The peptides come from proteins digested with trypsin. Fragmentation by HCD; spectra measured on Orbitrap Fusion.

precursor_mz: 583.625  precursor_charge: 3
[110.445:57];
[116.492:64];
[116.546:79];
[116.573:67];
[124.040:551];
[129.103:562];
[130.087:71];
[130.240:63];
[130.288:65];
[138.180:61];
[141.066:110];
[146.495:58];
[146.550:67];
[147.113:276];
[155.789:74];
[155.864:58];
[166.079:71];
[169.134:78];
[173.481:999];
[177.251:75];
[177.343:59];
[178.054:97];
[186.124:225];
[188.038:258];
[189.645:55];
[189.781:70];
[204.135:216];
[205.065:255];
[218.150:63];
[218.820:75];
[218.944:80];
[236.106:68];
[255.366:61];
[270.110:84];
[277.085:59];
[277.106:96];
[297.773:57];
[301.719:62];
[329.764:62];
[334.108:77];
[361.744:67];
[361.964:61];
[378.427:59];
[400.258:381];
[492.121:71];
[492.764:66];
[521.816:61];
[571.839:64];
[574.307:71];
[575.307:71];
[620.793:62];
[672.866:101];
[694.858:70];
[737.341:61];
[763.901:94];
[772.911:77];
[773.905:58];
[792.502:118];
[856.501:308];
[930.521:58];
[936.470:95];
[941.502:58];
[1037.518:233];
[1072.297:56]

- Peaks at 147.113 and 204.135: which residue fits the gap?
  For a gap of 57.022, the match is glycine (G), with residue mass 57.021.

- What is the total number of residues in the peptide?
  17 residues in total.

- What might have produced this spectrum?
  GM(+15.99)EASDTGKPIM(+15.99)VPVGK (prob. 0.99)

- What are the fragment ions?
  y(1)-18 at 129.10, y(1)-17 at 130.09, b(2)-64 at 141.07, y(1) at 147.11, y(2)-18 at 186.12, y(2) at 204.14, b(2) at 205.07, b(3)-64 at 270.11, b(3) at 334.11, y(4) at 400.26, y(11)^2 at 571.84, y(13)^2 at 672.87, y(15)-18^2 at 763.90, y(15)^2 at 772.91, y(8)-64 at 792.50, y(8) at 856.50

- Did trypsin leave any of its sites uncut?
  None were missed.

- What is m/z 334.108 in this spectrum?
  It is b(3) at m/z 334.108: the first 3 residues (GME), charge 1+.

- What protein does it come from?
  ATP synthase subunit beta (atpD, Q72E04), residues 72 to 88.